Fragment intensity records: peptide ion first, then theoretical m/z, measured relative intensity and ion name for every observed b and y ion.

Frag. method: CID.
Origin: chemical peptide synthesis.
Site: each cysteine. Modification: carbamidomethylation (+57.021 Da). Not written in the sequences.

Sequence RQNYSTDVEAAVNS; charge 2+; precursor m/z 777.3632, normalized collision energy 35
(220.093,15) = y2
(285.167,20) = b2
(319.161,67) = y3
(390.198,39) = y4
(399.210,24) = b3
(433.194,11) = b7++
(461.235,55) = y5
(482.728,19) = b8++
(547.249,103) = b9++
(562.273,78) = b4
(582.768,362) = b10++
(590.278,87) = y6
(618.286,948) = b11++
(649.305,179) = b5
(667.820,999) = b12++
(689.346,69) = y7
(724.842,341) = b13++
(750.353,155) = b6
(804.373,15) = y8
(865.380,72) = b7
(905.421,422) = y9
(964.448,278) = b8
(992.453,19) = y10
(1093.491,220) = b9
(1155.516,13) = y11
(1164.528,237) = b10
(1235.565,390) = b11
(1269.559,6) = y12
(1334.634,424) = b12
(1397.618,3) = y13
(1448.676,1) = b13

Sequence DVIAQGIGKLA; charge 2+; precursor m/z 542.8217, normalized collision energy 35
(203.139,121) = y2
(215.103,53) = b2
(251.173,1) = y5++
(279.684,1) = y6++
(328.187,77) = b3
(331.234,39) = y3
(343.713,2) = y7++
(379.232,2) = y8++
(388.255,140) = y4
(399.224,62) = b4
(435.774,78) = y9++
(441.756,999) = b9++
(498.298,787) = b10++
(501.340,20) = y5
(527.282,77) = b5
(558.361,80) = y6
(584.304,24) = b6
(686.420,36) = y7
(697.388,181) = b7
(754.409,64) = b8
(757.457,86) = y8
(870.541,51) = y9
(882.504,564) = b9
(969.609,1) = y10
(995.588,38) = b10

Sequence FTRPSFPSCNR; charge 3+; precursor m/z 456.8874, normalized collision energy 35
(145.085,1) = y2++
(175.119,2) = y1
(203.116,2) = b3++
(225.100,3) = y3++
(249.123,33) = b2
(251.642,1) = b4++
(289.162,12) = y2
(295.158,10) = b5++
(317.142,999) = y5++
(368.692,553) = b6++
(390.677,34) = y6++
(405.224,21) = b3
(417.219,159) = b7++
(434.193,3) = y7++
(449.193,68) = y3
(482.719,19) = y8++
(502.277,4) = b4
(536.225,150) = y4
(540.750,13) = b9++
(560.769,143) = y9++
(589.309,92) = b5
(597.772,2) = b10++
(611.293,66) = y10++
(633.277,311) = y5
(736.378,676) = b6
(780.346,2) = y6
(833.430,1) = b7
(867.378,1) = y7
(920.462,2) = b8
(964.431,1) = y8

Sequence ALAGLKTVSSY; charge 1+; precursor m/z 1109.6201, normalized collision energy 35
(313.187,26) = b4
(356.145,10) = y3
(426.271,252) = b5
(455.214,19) = y4
(554.366,188) = b6
(556.261,17) = y5
(655.414,345) = b7
(684.356,209) = y6
(754.482,762) = b8
(797.440,140) = y7
(841.514,602) = b9
(854.462,194) = y8
(925.499,162) = y9
(928.546,999) = b10
(1038.583,20) = y10

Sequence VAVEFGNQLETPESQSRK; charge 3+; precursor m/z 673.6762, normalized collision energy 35
(259.656,1) = y4++
(270.181,42) = b3
(303.172,6) = y5++
(303.214,6) = y2
(390.246,3) = y3
(399.224,54) = b4
(416.220,24) = y7++
(466.743,59) = y8++
(518.305,28) = y4
(531.265,29) = y9++
(546.292,72) = b5
(587.807,50) = y10++
(603.314,16) = b6
(605.337,18) = y5
(651.836,41) = y11++
(708.857,62) = y12++
(717.357,3) = b7
(734.379,2) = y6
(737.368,664) = y13++
(810.902,999) = y14++
(831.432,11) = y7
(845.415,5) = b8
(875.424,853) = y15++
(924.958,873) = y16++
(932.480,8) = y8
(936.958,2) = b17++
(958.499,6) = b9
(960.477,163) = y17++
(1061.522,2) = y9
(1087.542,17) = b10
(1188.589,4) = b11
(1285.642,1) = b12
(1414.685,1) = b13

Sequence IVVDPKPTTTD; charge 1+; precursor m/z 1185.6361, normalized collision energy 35
(336.140,1) = y3
(427.255,1) = b4
(437.188,1) = y4
(524.308,6) = b5
(534.241,182) = y5
(652.403,19) = b6
(662.336,14) = y6
(749.456,1) = b7
(759.388,999) = y7
(850.503,3) = b8
(874.415,17) = y8
(951.551,16) = b9
(973.484,7) = y9
(1052.599,63) = b10
(1072.552,2) = y10

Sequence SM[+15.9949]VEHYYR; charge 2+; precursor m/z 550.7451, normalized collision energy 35
(175.119,77) = y1
(235.075,365) = b2
(319.656,115) = y4++
(334.143,167) = b3
(338.182,323) = y2
(382.158,13) = b6++
(384.177,65) = y5++
(433.711,504) = y6++
(463.186,106) = b4
(501.246,594) = y3
(507.229,196) = y7++
(600.245,164) = b5
(638.305,999) = y4
(763.308,144) = b6
(767.347,928) = y5
(866.416,964) = y6
(926.371,129) = b7
(1013.451,2) = y7

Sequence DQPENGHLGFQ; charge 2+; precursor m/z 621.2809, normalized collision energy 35
(244.093,148) = b2
(294.145,13) = y2
(301.158,1) = y5++
(341.146,12) = b3
(351.166,8) = y3
(446.201,1) = b8++
(451.212,3) = y8++
(464.250,23) = y4
(470.188,14) = b4
(499.738,999) = y9++
(548.246,25) = b10++
(563.767,23) = y10++
(584.231,13) = b5
(601.309,9) = y5
(641.253,4) = b6
(658.331,32) = y6
(772.374,53) = y7
(778.311,23) = b7
(891.396,17) = b8
(901.416,13) = y8
(948.417,15) = b9
(998.469,602) = y9
(1095.485,55) = b10

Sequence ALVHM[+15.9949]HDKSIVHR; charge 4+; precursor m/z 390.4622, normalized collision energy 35
(175.119,38) = y1
(175.448,38) = y4+++
(185.128,114) = b2
(204.459,3) = y5+++
(206.127,7) = y3++
(211.132,2) = b4++
(247.157,3) = y6+++
(274.131,3) = b7+++
(284.197,18) = b3
(284.649,18) = b5++
(285.500,14) = y7+++
(306.185,15) = y5++
(312.178,94) = y2
(331.186,9) = y8+++
(345.840,7) = b9+++
(353.179,19) = b6++
(370.232,61) = y6++
(380.198,72) = y9+++
(383.534,23) = b10+++
(411.246,78) = y3
(416.557,33) = b11+++
(421.256,13) = b4
(425.884,299) = y10+++
(427.746,25) = y7++
(458.907,999) = y11+++
(462.243,32) = b12+++
(474.740,14) = b8++
(496.602,160) = y12+++
(518.256,26) = b9++
(524.330,16) = y4
(568.291,18) = b5
(569.793,33) = y9++
(574.798,16) = b10++
(611.362,29) = y5
(624.332,9) = b11++
(638.322,10) = y10++
(705.350,2) = b6
(739.457,3) = y6
(820.377,1) = b7
(948.472,1) = b8
(991.543,1) = y8

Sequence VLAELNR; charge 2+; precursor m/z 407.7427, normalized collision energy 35
(175.119,8) = y1
(213.160,300) = b2
(266.148,1) = y4++
(284.197,57) = b3
(289.162,34) = y2
(301.666,20) = y5++
(358.208,22) = y6++
(402.246,62) = y3
(413.239,11) = b4
(526.324,21) = b5
(531.289,113) = y4
(602.326,999) = y5
(640.366,6) = b6
(715.410,39) = y6

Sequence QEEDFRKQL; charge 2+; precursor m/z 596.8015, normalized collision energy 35
(258.108,88) = b2
(260.160,93) = y2
(346.216,267) = y5++
(387.151,54) = b3
(388.255,67) = y3
(403.730,118) = y6++
(467.225,116) = b7++
(468.251,251) = y7++
(502.178,74) = b4
(531.254,999) = b8++
(544.357,169) = y4
(649.246,14) = b5
(691.425,447) = y5
(805.348,59) = b6
(806.452,190) = y6
(933.442,196) = b7
(935.495,342) = y7
(1061.501,9) = b8
(1064.537,12) = y8

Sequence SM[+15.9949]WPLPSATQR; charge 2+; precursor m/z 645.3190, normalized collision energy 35
(235.075,104) = b2
(281.651,1) = y5++
(303.178,9) = y2
(330.177,3) = y6++
(404.225,37) = y3
(421.154,353) = b3
(435.246,7) = y8++
(475.262,23) = y4
(518.207,29) = b4
(528.285,470) = y9++
(562.294,16) = y5
(601.803,15) = y10++
(631.291,292) = b5
(659.347,517) = y6
(728.344,14) = b6
(772.431,43) = y7
(815.376,24) = b7
(869.484,999) = y8
(886.413,27) = b8
(987.460,11) = b9
(1055.563,223) = y9
(1115.519,21) = b10
(1202.599,3) = y10

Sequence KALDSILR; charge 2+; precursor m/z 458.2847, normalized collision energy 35
(175.119,53) = y1
(200.139,44) = b2
(258.145,1) = b5++
(288.203,30) = y2
(313.223,39) = b3
(358.719,7) = y6++
(371.229,1) = b7++
(394.237,3) = y7++
(401.287,28) = y3
(428.250,195) = b4
(488.319,392) = y4
(515.282,6) = b5
(603.346,269) = y5
(628.366,26) = b6
(716.430,626) = y6
(741.451,60) = b7
(787.467,999) = y7

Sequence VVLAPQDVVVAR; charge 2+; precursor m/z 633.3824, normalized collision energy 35
(246.156,23) = y2
(312.228,260) = b3
(329.698,1) = y6++
(345.224,47) = y3
(383.265,311) = b4
(393.727,3) = y7++
(444.293,64) = y4
(480.318,8) = b5
(543.361,24) = y5
(608.377,10) = b6
(658.388,37) = y6
(723.404,16) = b7
(786.447,23) = y7
(822.472,39) = b8
(883.500,999) = y8
(921.540,36) = b9
(954.537,321) = y9
(1020.609,28) = b10
(1067.621,286) = y10
(1091.646,14) = b11
(1166.689,1) = y11